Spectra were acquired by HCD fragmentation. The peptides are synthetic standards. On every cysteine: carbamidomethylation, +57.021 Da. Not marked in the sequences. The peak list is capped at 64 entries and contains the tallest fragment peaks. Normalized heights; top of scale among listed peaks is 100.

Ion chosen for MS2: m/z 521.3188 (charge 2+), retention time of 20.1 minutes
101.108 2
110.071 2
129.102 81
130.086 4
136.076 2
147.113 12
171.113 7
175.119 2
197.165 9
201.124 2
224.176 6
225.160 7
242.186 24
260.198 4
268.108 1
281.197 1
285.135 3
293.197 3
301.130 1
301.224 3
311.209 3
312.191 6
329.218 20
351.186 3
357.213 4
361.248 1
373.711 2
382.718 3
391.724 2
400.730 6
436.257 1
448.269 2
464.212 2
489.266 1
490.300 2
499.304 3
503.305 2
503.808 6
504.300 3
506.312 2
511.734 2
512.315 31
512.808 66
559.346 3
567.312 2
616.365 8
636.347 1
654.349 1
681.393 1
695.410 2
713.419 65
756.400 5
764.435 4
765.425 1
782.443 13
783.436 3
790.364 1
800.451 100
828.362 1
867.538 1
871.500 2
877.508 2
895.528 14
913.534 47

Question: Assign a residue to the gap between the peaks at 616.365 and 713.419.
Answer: Gap of 97.054 observed, consistent with residue mass 97.053 for proline (P).

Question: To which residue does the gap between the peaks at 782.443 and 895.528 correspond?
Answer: The distance between the peaks is 113.085, which fits the residue mass of leucine or isoleucine (L/I), 113.084.

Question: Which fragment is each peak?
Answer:
ion	m/z
a1+	101.108
y1-H2O+	129.102
y1-NH3+	130.086
y1+	147.113
int(LS)	201.124
b2-H2O+	224.176
b2-NH3+	225.160
b2+	242.186
y2+	260.198
a3+	301.224
b3-H2O+	311.209
b3-NH3+	312.191
b3+	329.218
y7++	357.213
y3+	361.248
b8-H2O++	382.718
b8++	391.724
y8++	400.730
b9++	448.269
precursor-H2O++	512.315
precursor-NH3++	512.808
y5+	559.346
int(PGPTTL)	567.312
y6+	616.365
b7+	681.393
y7-H2O+	695.410
y7+	713.419
b8-H2O+	764.435
b8+	782.443
y8+	800.451
b9-H2O+	877.508
b9+	895.528
y9+	913.534

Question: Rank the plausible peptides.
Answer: KLSPGPTTLK (firm, 99%)

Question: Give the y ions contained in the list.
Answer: y1, y2, y3, y5, y6, y7, y8 and y9.

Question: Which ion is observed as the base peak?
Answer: The peak at m/z 800.451 is y8+: the last 8 residues (SPGPTTLK), charge 1+.